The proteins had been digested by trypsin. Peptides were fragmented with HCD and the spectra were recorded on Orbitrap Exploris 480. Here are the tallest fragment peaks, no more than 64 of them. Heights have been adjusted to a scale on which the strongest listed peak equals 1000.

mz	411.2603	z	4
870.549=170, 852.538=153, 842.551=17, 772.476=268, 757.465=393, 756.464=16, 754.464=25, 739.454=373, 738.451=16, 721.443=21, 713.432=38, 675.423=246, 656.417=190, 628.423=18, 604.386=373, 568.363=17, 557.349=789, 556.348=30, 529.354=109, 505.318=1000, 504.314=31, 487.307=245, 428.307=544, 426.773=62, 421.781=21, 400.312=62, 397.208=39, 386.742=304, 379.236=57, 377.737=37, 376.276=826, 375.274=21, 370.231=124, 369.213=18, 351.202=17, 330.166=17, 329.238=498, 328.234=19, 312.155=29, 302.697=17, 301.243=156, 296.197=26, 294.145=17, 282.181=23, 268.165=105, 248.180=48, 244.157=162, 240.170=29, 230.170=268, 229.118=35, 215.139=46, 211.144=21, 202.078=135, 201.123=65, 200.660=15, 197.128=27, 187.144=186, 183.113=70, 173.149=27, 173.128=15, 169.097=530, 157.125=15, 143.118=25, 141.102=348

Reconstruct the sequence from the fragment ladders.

Precursor m/z = 411.2603, charge = 4+, neutral mass = 1641.012 Da.

The y-ion series, read from the C-terminus, with a start of 19.018 (water plus a proton):
y1 376.276: +357.258 = K(+229.16)
y2 505.318: +129.042 = E
y3 604.386: +99.068 = V
y4 675.423: +71.037 = A
y5 772.476: +97.053 = P
From: last y ion; to: whole peptide (MH+); difference: 869.54 = residues left unassigned

b series, N-terminal residue first, counted from a proton (1.007):
b1 329.238: +328.231 = V with the terminal +229.16
b2 428.307: +99.069 = V
b3 557.349: +129.042 = E
b4 656.417: +99.068 = V
b5 757.465: +101.048 = T
b6 870.549: +113.084 = L/I

The peptide [TMT6plex]-VVEVTIPAVEK[TMT6plex] is the match, with a theoretical mass of 1641.012 Da. Note that the steps do not separate L from I.

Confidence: 99%
Fragment annotation:
y2	505.318
y1	376.276
b3	557.349
b2	428.307
int PA	169.097
b1	329.238
b5	757.465
y3	604.386
b5-H2O	739.454
int PA-CO	141.102
y5^2	386.742
cleaved tag	230.170
y5	772.476
y4	675.423
y2-H2O	487.307
b4	656.417
int TI-CO	187.144
b6	870.549
y2-H2O^2	244.157
a1	301.243
b6-H2O	852.538
a3	529.354
int PAV	268.165
int VT-H2O	183.113
int VT	201.123
a2	400.312
int TI	215.139
int PAVE	397.208
y5-H2O^2	377.737
int VE	229.118
int EVT-H2O	312.155
int TI-H2O	197.128
y5-H2O	754.464
int IPA	282.181
int IP	211.144
a4	628.423
a6	842.551
y3^2	302.697
int EVT	330.166
int VT-CO	173.128